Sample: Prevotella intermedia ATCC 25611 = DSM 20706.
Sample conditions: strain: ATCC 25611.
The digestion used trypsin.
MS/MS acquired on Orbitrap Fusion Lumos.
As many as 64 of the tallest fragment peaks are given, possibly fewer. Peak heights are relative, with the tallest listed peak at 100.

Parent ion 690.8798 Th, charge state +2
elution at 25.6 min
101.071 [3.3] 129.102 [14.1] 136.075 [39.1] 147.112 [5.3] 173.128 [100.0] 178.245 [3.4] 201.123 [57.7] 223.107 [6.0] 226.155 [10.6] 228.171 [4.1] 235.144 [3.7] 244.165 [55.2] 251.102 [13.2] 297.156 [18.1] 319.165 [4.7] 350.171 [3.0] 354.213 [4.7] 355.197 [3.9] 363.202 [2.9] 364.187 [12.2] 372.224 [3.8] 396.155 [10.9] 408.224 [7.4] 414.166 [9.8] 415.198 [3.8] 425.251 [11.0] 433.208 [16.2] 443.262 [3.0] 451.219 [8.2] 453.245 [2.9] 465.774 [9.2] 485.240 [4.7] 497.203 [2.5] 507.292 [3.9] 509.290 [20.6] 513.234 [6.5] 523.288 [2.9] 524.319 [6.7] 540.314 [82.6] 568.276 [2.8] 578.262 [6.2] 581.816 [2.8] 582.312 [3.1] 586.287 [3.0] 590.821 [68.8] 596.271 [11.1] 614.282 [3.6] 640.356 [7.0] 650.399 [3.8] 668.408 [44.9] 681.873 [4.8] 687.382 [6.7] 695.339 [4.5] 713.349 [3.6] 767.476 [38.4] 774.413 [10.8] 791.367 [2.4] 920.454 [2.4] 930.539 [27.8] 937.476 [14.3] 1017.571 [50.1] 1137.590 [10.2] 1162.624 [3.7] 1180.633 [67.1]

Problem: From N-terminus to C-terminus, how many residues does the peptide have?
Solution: Residues: 12.

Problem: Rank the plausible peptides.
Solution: TVYSYVKPAQPK (high, 99%)

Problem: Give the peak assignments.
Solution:
- y1, 147.112
- y2, 244.165
- y3, 372.224
- y4, 443.262
- y5, 540.314
- y6, 668.408
- y7, 767.476
- y8, 930.539
- y8 2+, 465.774
- y9, 1017.571
- y9 2+, 509.290
- y10, 1180.633
- y10 2+, 590.821
- y11 2+, 640.356
- b2, 201.123
- b3, 364.187
- b4, 451.219
- b5, 614.282
- b6, 713.349
- b10, 1137.590
- y1-H2O, 129.102
- y2-H2O, 226.155
- y3-H2O, 354.213
- y3-NH3, 355.197
- y4-H2O, 425.251
- y5-NH3, 523.288
- y10-H2O, 1162.624
- y10-H2O 2+, 581.816
- y10-NH3 2+, 582.312
- b4-H2O, 433.208
- b5-H2O, 596.271
- b6-H2O, 695.339
- a2, 173.128
- a5, 586.287
- p-H2O 2+, 681.873
- internal YS-CO, 223.107
- internal VK, 228.171
- internal YS, 251.102
- internal PAQ, 297.156
- internal VYS, 350.171
- internal YSY-H2O, 396.155
- internal YSY, 414.166
- internal VYSY, 513.234
- imm(Q), 101.071
- imm(Y), 136.075

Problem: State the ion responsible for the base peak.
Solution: Ion a2 is the peak at m/z 173.128: the first 2 residues (TV), charge 1+, minus CO.